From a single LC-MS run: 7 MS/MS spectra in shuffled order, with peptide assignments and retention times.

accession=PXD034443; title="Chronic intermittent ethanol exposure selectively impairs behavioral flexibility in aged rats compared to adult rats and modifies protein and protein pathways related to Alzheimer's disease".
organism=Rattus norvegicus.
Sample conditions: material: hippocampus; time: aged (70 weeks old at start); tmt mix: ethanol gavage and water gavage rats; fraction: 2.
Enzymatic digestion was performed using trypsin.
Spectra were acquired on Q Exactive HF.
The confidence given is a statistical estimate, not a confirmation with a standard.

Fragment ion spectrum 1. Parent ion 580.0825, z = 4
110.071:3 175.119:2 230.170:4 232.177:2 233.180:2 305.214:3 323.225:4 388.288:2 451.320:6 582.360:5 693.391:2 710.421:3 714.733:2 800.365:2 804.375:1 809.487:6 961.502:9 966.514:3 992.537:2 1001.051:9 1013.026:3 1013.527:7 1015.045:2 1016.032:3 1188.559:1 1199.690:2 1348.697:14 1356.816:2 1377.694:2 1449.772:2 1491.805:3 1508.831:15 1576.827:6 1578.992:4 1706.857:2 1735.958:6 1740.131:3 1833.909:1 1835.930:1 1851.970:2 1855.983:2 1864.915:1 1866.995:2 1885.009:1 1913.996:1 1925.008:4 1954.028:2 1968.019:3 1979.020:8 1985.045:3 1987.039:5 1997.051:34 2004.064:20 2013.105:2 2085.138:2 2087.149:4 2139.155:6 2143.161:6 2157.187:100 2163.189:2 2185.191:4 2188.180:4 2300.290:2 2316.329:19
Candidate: (+304.21)-RQQEDK(+304.21)DVQMK(+304.21) (secure, 99%)
Peak labels:
110.071 3 ?
175.119 2 ?
230.170 4 ?
232.177 2 ?
233.180 2 ?
305.214 3 whole tag
323.225 4 ?
388.288 2 ?
451.320 6 y1
582.360 5 y2
693.391 2 y3-NH3
710.421 3 y3
714.733 2 ?
800.365 2 ?
804.375 1 ?
809.487 6 y4
961.502 9 b5
966.514 3 ?
992.537 2 ?
1001.051 9 ?
1013.026 3 ?
1013.527 7 ?
1015.045 2 ?
1016.032 3 ?
1188.559 1 ?
1199.690 2 ?
1348.697 14 ?
1356.816 2 y6
1377.694 2 ?
1449.772 2 ?
1491.805 3 b7-NH3
1508.831 15 b7
1576.827 6 ?
1578.992 4 ?
1706.857 2 ?
1735.958 6 b9
1740.131 3 ?
1833.909 1 ?
1835.930 1 ?
1851.970 2 ?
1855.983 2 ?
1864.915 1 ?
1866.995 2 b10
1885.009 1 ?
1913.996 1 ?
1925.008 4 ?
1954.028 2 ?
1968.019 3 ?
1979.020 8 ?
1985.045 3 ?
1987.039 5 ?
1997.051 34 ?
2004.064 20 ?
2013.105 2 ?
2085.138 2 ?
2087.149 4 ?
2139.155 6 ?
2143.161 6 ?
2157.187 100 ?
2163.189 2 ?
2185.191 4 ?
2188.180 4 ?
2300.290 2 ?
2316.329 19 ?
Elution time: 30.4 minutes

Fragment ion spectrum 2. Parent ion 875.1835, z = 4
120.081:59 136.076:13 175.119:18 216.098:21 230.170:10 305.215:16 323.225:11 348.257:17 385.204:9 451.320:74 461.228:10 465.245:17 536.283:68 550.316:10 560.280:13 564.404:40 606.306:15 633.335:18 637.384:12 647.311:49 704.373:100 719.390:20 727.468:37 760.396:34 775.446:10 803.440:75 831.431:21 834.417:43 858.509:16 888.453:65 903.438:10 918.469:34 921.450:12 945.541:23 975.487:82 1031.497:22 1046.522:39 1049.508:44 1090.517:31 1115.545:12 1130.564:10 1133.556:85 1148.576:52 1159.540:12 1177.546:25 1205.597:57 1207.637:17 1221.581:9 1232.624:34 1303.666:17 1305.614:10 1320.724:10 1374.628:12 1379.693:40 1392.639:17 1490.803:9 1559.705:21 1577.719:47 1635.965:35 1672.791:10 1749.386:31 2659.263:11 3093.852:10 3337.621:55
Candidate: (+304.21)-C(+57.02)APAVDGDSQSQGLIDSIFVSASGALSQQER (secure, 99%)
Peak labels:
120.081 59 Imm-F
136.076 13 ?
175.119 18 y1
216.098 21 internal SQ
230.170 10 ?
305.215 16 whole tag
323.225 11 ?
348.257 17 ?
385.204 9 ?
451.320 74 ?
461.228 10 ?
465.245 17 b1
536.283 68 b2
550.316 10 ?
560.280 13 y4
564.404 40 ?
606.306 15 ?
633.335 18 b3
637.384 12 ?
647.311 49 y5
704.373 100 b4
719.390 20 ?
727.468 37 ?
760.396 34 y6
775.446 10 a5
803.440 75 b5
831.431 21 y7
834.417 43 ?
858.509 16 ?
888.453 65 y8
903.438 10 ?
918.469 34 b6
921.450 12 ?
945.541 23 ?
975.487 82 b7
1031.497 22 ?
1046.522 39 y10
1049.508 44 ?
1090.517 31 b8
1115.545 12 y11-H2O
1130.564 10 ?
1133.556 85 y11
1148.576 52 ?
1159.540 12 b9-H2O
1177.546 25 b9
1205.597 57 ?
1207.637 17 ?
1221.581 9 ?
1232.624 34 y12
1303.666 17 ?
1305.614 10 b10
1320.724 10 ?
1374.628 12 b11-H2O
1379.693 40 y13
1392.639 17 b11
1490.803 9 ?
1559.705 21 b13-H2O
1577.719 47 b13
1635.965 35 ?
1672.791 10 b14-H2O
1749.386 31 ?
2659.263 11 ?
3093.852 10 ?
3337.621 55 ?
Elution time: 99.9 minutes

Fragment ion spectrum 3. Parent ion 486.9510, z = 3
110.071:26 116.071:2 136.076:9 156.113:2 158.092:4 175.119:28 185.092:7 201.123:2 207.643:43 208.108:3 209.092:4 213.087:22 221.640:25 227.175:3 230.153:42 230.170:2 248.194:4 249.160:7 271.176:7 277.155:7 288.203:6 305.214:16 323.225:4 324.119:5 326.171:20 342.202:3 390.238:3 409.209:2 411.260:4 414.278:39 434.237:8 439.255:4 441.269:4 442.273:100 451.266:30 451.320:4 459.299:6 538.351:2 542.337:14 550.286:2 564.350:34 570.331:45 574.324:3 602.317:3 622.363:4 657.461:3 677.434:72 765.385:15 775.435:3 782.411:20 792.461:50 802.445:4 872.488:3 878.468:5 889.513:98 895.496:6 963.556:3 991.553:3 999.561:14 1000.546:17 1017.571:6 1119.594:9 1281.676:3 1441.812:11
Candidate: (+304.21)-HQPDLIYLR (secure, 99%)
Peak labels:
110.071 26 Imm-H
116.071 2 ?
136.076 9 Imm-Y
156.113 2 ?
158.092 4 y1-NH3
175.119 28 y1
185.092 7 internal PD-CO
201.123 2 ?
207.643 43 ?
208.108 3 ?
209.092 4 ?
213.087 22 internal PD
221.640 25 b1++
227.175 3 internal LI
230.153 42 ?
230.170 2 ?
248.194 4 ?
249.160 7 ?
271.176 7 y2-NH3
277.155 7 b2-NH3++
288.203 6 y2
305.214 16 whole tag
323.225 4 ?
324.119 5 ?
326.171 20 internal PDL
342.202 3 internal DLI
390.238 3 internal LIY
409.209 2 ?
411.260 4 ?
414.278 39 a1
434.237 8 y3-NH3
439.255 4 internal PDLI
441.269 4 ?
442.273 100 b1
451.266 30 y3
451.320 4 ?
459.299 6 ?
538.351 2 ?
542.337 14 a2
550.286 2 ?
564.350 34 y4
570.331 45 b2
574.324 3 ?
602.317 3 internal PDLIY
622.363 4 ?
657.461 3 ?
677.434 72 y5
765.385 15 b4-NH3
775.435 3 y6-NH3
782.411 20 b4
792.461 50 y6
802.445 4 ?
872.488 3 y7-NH3
878.468 5 b5-NH3
889.513 98 y7
895.496 6 b5
963.556 3 ?
991.553 3 b6-NH3
999.561 14 y8-H2O
1000.546 17 y8-NH3
1017.571 6 y8
1119.594 9 ?
1281.676 3 ?
1441.812 11 ?
Elution time: 48.6 minutes

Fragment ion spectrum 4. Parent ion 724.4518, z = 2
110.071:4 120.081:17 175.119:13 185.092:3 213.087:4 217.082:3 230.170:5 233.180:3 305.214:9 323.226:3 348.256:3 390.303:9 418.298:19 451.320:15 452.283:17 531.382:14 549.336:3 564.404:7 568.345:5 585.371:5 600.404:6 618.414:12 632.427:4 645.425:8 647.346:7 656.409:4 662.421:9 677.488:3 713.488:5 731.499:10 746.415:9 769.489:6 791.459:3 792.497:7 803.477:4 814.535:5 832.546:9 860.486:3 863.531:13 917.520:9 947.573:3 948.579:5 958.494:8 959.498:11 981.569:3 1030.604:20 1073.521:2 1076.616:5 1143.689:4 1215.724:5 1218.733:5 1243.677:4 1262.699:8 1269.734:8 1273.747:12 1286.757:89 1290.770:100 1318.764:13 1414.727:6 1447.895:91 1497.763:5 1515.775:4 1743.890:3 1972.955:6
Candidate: (+304.21)-IINFAPSLLR (secure, 99%)
Peak labels:
110.071 4 ?
120.081 17 Imm-F
175.119 13 y1
185.092 3 ?
213.087 4 ?
217.082 3 ?
230.170 5 ?
233.180 3 ?
305.214 9 whole tag
323.226 3 ?
348.256 3 ?
390.303 9 a1
418.298 19 b1
451.320 15 ?
452.283 17 ?
531.382 14 b2
549.336 3 ?
564.404 7 ?
568.345 5 y5-NH3
585.371 5 y5
600.404 6 ?
618.414 12 ?
632.427 4 ?
645.425 8 b3
647.346 7 ?
656.409 4 y6
662.421 9 ?
677.488 3 ?
713.488 5 ?
731.499 10 ?
746.415 9 ?
769.489 6 ?
791.459 3 ?
792.497 7 b4
803.477 4 y7
814.535 5 ?
832.546 9 ?
860.486 3 ?
863.531 13 b5
917.520 9 y8
947.573 3 ?
948.579 5 ?
958.494 8 ?
959.498 11 ?
981.569 3 ?
1030.604 20 y9
1073.521 2 ?
1076.616 5 ?
1143.689 4 ?
1215.724 5 ?
1218.733 5 ?
1243.677 4 ?
1262.699 8 ?
1269.734 8 ?
1273.747 12 ?
1286.757 89 ?
1290.770 100 ?
1318.764 13 ?
1414.727 6 ?
1447.895 91 p
1497.763 5 ?
1515.775 4 ?
1743.890 3 ?
1972.955 6 ?
Another precursor seems to contribute: (+304.21)-FPLESAFDPDVGTNSLR, charge 3, m/z 723.71; its peaks: 549.336 -> b2, 647.346 -> y6, 662.421 -> b3, 746.415 -> y7, 791.459 -> b4, 958.494 -> y9, 1073.521 -> y10
Elution time: 90.8 minutes

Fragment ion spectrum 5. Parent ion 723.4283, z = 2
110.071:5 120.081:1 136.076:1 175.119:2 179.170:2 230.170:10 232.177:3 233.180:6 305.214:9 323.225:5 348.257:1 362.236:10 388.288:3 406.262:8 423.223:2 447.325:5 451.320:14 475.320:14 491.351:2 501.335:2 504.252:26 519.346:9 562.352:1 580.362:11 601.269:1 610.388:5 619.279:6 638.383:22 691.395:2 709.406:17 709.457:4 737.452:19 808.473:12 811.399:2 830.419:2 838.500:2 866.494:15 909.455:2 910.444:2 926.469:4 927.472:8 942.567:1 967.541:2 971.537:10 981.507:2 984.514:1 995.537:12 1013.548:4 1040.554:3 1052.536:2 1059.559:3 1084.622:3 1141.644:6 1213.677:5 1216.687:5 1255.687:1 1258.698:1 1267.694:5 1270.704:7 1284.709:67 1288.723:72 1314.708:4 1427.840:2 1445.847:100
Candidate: (+304.21)-GLYVEEK(+304.21) (secure, 99%)
Peak labels:
110.071 5 ?
120.081 1 ?
136.076 1 Imm-Y
175.119 2 ?
179.170 2 ?
230.170 10 ?
232.177 3 ?
233.180 6 ?
305.214 9 whole tag
323.225 5 ?
348.257 1 ?
362.236 10 b1
388.288 3 ?
406.262 8 ?
423.223 2 ?
447.325 5 a2
451.320 14 y1
475.320 14 b2
491.351 2 ?
501.335 2 ?
504.252 26 ?
519.346 9 ?
562.352 1 y2-H2O
580.362 11 y2
601.269 1 ?
610.388 5 a3
619.279 6 ?
638.383 22 b3
691.395 2 y3-H2O
709.406 17 y3
709.457 4 a4
737.452 19 b4
808.473 12 y4
811.399 2 ?
830.419 2 ?
838.500 2 a5
866.494 15 b5
909.455 2 ?
910.444 2 ?
926.469 4 ?
927.472 8 ?
942.567 1 ?
967.541 2 a6
971.537 10 y5
981.507 2 ?
984.514 1 ?
995.537 12 b6
1013.548 4 ?
1040.554 3 ?
1052.536 2 ?
1059.559 3 ?
1084.622 3 y6
1141.644 6 ?
1213.677 5 ?
1216.687 5 ?
1255.687 1 ?
1258.698 1 ?
1267.694 5 ?
1270.704 7 ?
1284.709 67 ?
1288.723 72 ?
1314.708 4 ?
1427.840 2 ?
1445.847 100 p
Elution time: 52.7 minutes

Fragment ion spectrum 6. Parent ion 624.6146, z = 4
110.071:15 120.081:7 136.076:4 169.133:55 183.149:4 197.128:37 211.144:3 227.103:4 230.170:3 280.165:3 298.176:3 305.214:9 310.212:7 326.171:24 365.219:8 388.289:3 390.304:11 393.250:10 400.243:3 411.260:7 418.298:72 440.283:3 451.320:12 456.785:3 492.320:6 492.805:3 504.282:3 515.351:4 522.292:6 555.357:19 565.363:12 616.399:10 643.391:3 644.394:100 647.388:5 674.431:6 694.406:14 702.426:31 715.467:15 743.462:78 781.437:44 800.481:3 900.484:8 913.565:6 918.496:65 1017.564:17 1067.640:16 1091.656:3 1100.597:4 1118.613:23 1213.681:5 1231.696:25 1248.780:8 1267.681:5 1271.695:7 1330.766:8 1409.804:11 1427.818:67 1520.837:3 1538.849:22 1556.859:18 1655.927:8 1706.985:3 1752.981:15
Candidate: (+304.21)-LPEVPVEPVLTVHSENK(+304.21) (secure, 99%)
Peak labels:
110.071 15 Imm-H
120.081 7 ?
136.076 4 ?
169.133 55 internal VP-CO
183.149 4 ?
197.128 37 internal VP
211.144 3 ?
227.103 4 internal PE
230.170 3 ?
280.165 3 ?
298.176 3 ?
305.214 9 whole tag
310.212 7 internal PVL
326.171 24 internal PEV
365.219 8 ?
388.289 3 ?
390.304 11 a1
393.250 10 ?
400.243 3 ?
411.260 7 internal PVLT
418.298 72 b1
440.283 3 ?
451.320 12 y1
456.785 3 ?
492.320 6 ?
492.805 3 ?
504.282 3 ?
515.351 4 b2
522.292 6 internal PEVPV
555.357 19 ?
565.363 12 y2
616.399 10 a3
643.391 3 ?
644.394 100 b3
647.388 5 internal PVLTVH
674.431 6 ?
694.406 14 y3
702.426 31 ?
715.467 15 a4
743.462 78 b4
781.437 44 y4
800.481 3 ?
900.484 8 y5-H2O
913.565 6 ?
918.496 65 y5
1017.564 17 y6
1067.640 16 ?
1091.656 3 ?
1100.597 4 y7-H2O
1118.613 23 y7
1213.681 5 y8-H2O
1231.696 25 y8
1248.780 8 ?
1267.681 5 ?
1271.695 7 ?
1330.766 8 y9
1409.804 11 y10-H2O
1427.818 67 y10
1520.837 3 ?
1538.849 22 y11-H2O
1556.859 18 y11
1655.927 8 y12
1706.985 3 ?
1752.981 15 y13
Elution time: 76.5 minutes

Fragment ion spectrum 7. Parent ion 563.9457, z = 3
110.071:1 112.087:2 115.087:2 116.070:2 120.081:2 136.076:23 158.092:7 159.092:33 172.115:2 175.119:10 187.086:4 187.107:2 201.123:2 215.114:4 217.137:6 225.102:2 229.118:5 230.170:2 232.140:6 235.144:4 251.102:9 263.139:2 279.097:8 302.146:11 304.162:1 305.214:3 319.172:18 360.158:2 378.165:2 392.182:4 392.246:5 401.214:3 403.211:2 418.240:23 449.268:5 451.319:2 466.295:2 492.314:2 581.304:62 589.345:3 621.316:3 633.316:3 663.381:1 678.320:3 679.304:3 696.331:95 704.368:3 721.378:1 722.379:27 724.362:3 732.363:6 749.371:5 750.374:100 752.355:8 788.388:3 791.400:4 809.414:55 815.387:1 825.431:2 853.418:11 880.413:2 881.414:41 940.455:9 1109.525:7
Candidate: (+304.21)-SGDWMIDYVSGR (secure, 99%)
Peak labels:
110.071 1 ?
112.087 2 Imm-R-NH3
115.087 2 ?
116.070 2 ?
120.081 2 ?
136.076 23 Imm-Y
158.092 7 y1-NH3
159.092 33 Imm-W
172.115 2 ?
175.119 10 y1
187.086 4 ?
187.107 2 internal VS
201.123 2 internal ID-CO
215.114 4 y2-NH3
217.137 6 ?
225.102 2 ?
229.118 5 internal ID
230.170 2 ?
232.140 6 y2
235.144 4 internal YV-CO
251.102 9 internal DY-CO
263.139 2 internal YV
279.097 8 internal DY
302.146 11 y3-NH3
304.162 1 ?
305.214 3 whole tag
319.172 18 y3
360.158 2 internal MID
378.165 2 internal DYV
392.182 4 internal IDY
392.246 5 b1
401.214 3 y4-NH3
403.211 2 ?
418.240 23 y4
449.268 5 b2
451.319 2 ?
466.295 2 ?
492.314 2 ?
581.304 62 y5
589.345 3 ?
621.316 3 ?
633.316 3 ?
663.381 1 ?
678.320 3 y6-H2O
679.304 3 y6-NH3
696.331 95 y6
704.368 3 ?
721.378 1 ?
722.379 27 a4
724.362 3 ?
732.363 6 b4-H2O
749.371 5 ?
750.374 100 b4
752.355 8 ?
788.388 3 ?
791.400 4 y7-H2O
809.414 55 y7
815.387 1 ?
825.431 2 ?
853.418 11 a5
880.413 2 ?
881.414 41 b5
940.455 9 y8
1109.525 7 b7
Elution time: 78.0 minutes